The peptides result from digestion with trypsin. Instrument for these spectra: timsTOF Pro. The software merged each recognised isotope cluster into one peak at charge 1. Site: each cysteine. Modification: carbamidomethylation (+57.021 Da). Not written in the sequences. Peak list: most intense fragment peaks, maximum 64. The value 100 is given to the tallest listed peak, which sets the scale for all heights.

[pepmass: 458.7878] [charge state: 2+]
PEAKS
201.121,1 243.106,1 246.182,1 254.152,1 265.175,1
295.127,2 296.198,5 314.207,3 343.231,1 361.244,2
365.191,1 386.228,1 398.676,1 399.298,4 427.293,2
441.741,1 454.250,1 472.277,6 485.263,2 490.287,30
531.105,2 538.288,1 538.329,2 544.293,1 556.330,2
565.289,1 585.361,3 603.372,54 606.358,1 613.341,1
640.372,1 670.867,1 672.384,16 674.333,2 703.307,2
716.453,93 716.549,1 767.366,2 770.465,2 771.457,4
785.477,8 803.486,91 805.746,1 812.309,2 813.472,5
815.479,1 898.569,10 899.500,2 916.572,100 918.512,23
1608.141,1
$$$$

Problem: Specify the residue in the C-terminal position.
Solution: Lysine, i.e. K.

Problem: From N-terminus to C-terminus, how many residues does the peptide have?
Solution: 7 residues.

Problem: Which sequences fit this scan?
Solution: LSLLEK[hydroxyisobutyryl]K
Reliability: 0.90

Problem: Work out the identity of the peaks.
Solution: 201.12 -> b2; 296.20 -> b3-H2O; 314.21 -> b3; 361.24 -> y2; 399.30 -> a4; 427.29 -> b4; 472.28 -> y3-H2O; 490.29 -> y3; 538.33 -> b5-H2O; 556.33 -> b5; 585.36 -> y4-H2O; 603.37 -> y4; 716.45 -> y5; 770.47 -> b6; 785.48 -> y6-H2O; 803.49 -> y6; 916.57 -> p

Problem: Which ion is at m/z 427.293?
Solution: The m/z 427.293 peak is b4, meaning the first 4 residues (LSLL), charge 1+.

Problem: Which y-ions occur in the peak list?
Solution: y2, y3, y4, y5 and y6.

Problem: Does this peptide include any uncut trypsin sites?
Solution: None were missed.

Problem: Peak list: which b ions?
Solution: b2, b3, b4, b5 and b6.